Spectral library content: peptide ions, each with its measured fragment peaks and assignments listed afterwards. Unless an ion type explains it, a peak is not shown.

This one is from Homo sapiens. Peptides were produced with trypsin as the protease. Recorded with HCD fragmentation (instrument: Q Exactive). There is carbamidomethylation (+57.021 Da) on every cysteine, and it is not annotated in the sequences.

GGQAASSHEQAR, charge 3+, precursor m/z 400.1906
101.071(9) (imm Q),102.055(6) (imm E),110.071(100) (imm H),115.087(27) (int(AA-28)),131.082(5) (int(AS-28))
141.066(17) (int(AS-18)),143.082(19) (int(AA)),158.093(9) (y1-17),159.076(6) (int(AS)),175.119(23) (y1)
225.098(9) (b3-18),239.115(6) (int(HE-28)),243.109(22) (b3),246.157(8) (y2),267.109(5) (int(HE))
320.662(29) (y5^2),357.189(11) (y3-17),364.177(19) (y6^2),374.215(19) (y3),407.694(30) (y7^2)
443.213(26) (y8^2),478.731(23) (y9^2),503.258(38) (y4),534.248(17) (y10-17^2),640.319(17) (y5)
727.349(13) (y6),814.381(15) (y7)
How sure: very high, 99%